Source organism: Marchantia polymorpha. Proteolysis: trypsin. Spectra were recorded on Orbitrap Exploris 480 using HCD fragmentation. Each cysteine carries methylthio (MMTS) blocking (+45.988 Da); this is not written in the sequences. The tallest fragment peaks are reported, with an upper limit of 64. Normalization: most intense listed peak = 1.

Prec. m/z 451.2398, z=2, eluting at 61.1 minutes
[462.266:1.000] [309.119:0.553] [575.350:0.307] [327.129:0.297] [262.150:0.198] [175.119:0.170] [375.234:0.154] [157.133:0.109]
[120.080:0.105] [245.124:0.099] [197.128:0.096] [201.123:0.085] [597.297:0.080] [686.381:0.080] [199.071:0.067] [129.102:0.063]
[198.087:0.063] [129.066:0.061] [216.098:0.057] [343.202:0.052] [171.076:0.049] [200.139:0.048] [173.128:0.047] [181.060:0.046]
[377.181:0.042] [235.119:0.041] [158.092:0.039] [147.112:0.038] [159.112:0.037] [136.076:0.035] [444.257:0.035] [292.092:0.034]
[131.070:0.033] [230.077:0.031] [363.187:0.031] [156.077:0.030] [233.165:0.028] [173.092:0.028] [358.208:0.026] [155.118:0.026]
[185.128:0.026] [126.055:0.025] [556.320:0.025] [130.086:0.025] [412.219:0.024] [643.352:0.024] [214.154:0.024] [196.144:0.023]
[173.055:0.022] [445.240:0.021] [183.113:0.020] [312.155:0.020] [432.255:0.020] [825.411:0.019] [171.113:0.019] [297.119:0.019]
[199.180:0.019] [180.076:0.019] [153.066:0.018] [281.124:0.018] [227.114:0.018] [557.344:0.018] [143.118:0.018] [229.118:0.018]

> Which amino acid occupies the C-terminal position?
That is arginine (R).

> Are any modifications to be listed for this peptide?
Yes, report cyclisation to pyroglutamate on the N-terminus.

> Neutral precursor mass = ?
900.465 Da, the result of (m/z minus 1.00728) times 2.

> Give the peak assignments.
175.119 = y1 +R | 262.150 = y2 +S | 375.234 = y3 +L | 462.266 = y4 +S | 575.350 = y5 +I | 199.071 = b2 +(-17.03)-QS | 327.129 = b3 +Q | 158.092 = y1-17 | 245.124 = y2-17 | 358.208 = y3-17 | 444.257 = y4-18 | 445.240 = y4-17 | 557.344 = y5-18 | 686.381 = y6-17 | 343.202 = y6-18(2+) | 181.060 = b2-18 | 309.119 = b3-18 | 171.076 = a2 | 173.128 = int. IS-28 | 183.113 = int. IS-18 | 198.087 = int. SQ-18 | 201.123 = int. IS | 216.098 = int. SQ

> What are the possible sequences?
* (-17.03)-QSQISLSR, probability 99%

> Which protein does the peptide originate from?
Uncharacterized protein (Mp_3g11830, A0AAF6AZU5), residues 668 to 675.

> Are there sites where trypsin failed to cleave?
None present.

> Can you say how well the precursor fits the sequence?
Calculation gives m/z 451.2405, hence an error of -1.6 ppm.

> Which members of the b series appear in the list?
b2 and b3.